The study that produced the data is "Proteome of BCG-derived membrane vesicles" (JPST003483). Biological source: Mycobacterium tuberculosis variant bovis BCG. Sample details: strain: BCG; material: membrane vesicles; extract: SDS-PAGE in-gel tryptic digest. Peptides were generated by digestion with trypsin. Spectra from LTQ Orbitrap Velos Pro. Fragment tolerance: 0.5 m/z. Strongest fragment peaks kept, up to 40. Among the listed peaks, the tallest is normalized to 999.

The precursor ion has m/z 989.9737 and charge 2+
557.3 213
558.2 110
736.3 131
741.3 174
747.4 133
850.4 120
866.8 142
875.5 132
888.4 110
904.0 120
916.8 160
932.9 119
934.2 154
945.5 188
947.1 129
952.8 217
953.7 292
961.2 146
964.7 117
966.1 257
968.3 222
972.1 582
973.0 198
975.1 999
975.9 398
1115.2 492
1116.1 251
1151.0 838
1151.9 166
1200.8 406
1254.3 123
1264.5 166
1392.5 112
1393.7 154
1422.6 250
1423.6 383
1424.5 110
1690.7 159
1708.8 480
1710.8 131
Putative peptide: SVEVAAPAAELFAIVADPR, carrying an iron(III) ion in place of three protons (+52.911 Da) at an undetermined site
Confidence: tentative, 40%
Other possibilities: another sequence or form (tentative, 60%)
Precursor neutral mass: 1977.933 Da
Fragment assignments: 557.3 is y5 or b6, 741.3 is y7, 747.4 is y14++, 888.4 is y8, 1254.3 is y11, 1422.6 is y13 or b14